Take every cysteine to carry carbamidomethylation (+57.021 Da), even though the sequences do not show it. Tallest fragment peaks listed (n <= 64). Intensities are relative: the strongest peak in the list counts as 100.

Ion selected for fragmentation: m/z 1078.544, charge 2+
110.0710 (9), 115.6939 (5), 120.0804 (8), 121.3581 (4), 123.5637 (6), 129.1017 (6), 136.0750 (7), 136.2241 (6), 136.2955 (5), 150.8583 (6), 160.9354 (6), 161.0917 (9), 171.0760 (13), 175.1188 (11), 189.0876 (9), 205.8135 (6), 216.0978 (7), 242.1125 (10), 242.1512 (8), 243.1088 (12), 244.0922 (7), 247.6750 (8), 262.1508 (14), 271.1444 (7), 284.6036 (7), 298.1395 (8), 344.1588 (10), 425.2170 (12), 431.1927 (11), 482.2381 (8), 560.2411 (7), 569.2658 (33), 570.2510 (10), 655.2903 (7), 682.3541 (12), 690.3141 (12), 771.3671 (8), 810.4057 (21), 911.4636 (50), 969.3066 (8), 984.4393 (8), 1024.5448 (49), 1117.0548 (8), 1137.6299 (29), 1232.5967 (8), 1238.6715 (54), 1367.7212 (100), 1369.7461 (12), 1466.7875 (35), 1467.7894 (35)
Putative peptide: TSASTNQVETLLTQLSGYSR 99%
PTMs: none
Monoisotopic mass: 2155.0757 Da
Share of listed intensity explained: 77%
Bonds covered: 14 of 19
Source protein: Methyl-accepting chemotaxis protein (VC_A0031, Q9KND4)
Residues: 400-419
Observed mass: 2155.073 Da
Residues whose order the peaks leave open: T1-S2, A3-Q7
Identified fragments:
175.1188	y1
262.1508	y2
425.2170	y3
482.2381	y4
569.2658	y5
682.3541	y6
810.4057	y7
911.4636	y8
1024.5448	y9
1137.6299	y10
1238.6715	y11
1367.7212	y12
1466.7875	y13
189.0876	b2
690.3141	b7
171.0760	b2-H2O
242.1125	b3-H2O
771.3671	b8-H2O
161.0917	a2
216.0978	int TN
242.1512	int QL
243.1088	int NQ
344.1588	int TNQ
431.1927	int STNQ
136.0750	Imm-Y
1467.7894	y13 iso1

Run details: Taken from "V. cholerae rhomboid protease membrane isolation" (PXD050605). Taxonomy: Vibrio cholerae O1 biovar El Tor str. N16961. Proteins were subjected to digestion with trypsin. Mass spectrometer used: Orbitrap Fusion Lumos.